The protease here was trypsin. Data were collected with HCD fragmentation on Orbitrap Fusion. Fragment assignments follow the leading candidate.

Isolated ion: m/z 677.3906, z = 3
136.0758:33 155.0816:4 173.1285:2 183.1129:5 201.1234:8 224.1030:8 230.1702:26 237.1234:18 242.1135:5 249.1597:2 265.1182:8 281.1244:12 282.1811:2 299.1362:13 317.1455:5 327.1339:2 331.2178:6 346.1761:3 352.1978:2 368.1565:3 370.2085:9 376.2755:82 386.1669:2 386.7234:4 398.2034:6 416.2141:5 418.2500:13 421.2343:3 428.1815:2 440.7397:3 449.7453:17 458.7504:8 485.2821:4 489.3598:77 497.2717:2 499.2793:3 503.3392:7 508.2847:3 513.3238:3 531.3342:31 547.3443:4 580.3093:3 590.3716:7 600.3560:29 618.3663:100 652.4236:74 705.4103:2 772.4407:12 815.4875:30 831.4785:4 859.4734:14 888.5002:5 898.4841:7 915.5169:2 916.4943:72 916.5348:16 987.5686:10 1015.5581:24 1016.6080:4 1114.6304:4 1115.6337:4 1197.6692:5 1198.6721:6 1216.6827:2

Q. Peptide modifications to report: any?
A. Yes, it is modified: a TMT 6/10/11-plex tag on the N-terminus and a TMT 6/10/11-plex tag on K15.

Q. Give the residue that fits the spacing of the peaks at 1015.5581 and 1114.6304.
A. gap=99.0723; residue=valine (V); residue mass=99.0684

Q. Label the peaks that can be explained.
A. b4 at 618.37, y1 at 376.28, y2 at 489.36, y3 at 652.42, b8 at 916.49, Imm-Y at 136.08, b3 at 531.33, y4 at 815.49, b4-H2O at 600.36, intact tag at 230.17, b9 at 1015.56, int. TY-CO at 237.12, y5 at 916.53, b7 at 859.47, int. PGSG at 299.14, b2 at 418.25, b6 at 772.44, a9 at 987.57, int. SPG-H2O at 224.10, int. TY at 265.12, int. SL at 201.12, a3 at 503.34, a4 at 590.37, b8-H2O at 898.48, b11-H2O iso1 at 1198.67, b1 at 331.22, int. PGSGV at 398.20, b11-H2O at 1197.67, a8 at 888.50, int. SPG at 242.11, int. SL-H2O at 183.11, b10 iso1 at 1115.63, int. PG at 155.08, a7 at 831.48, b10 at 1114.63, b3-H2O at 513.32, int. YY at 327.13, int. SL-CO at 173.13, int. PGSGVV at 497.27, int. TYY at 428.18

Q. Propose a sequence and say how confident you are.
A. [TMT6plex]-TSLSPGSGVVTYYLK[TMT6plex] - 99%

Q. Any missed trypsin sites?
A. Missed cleavages: none.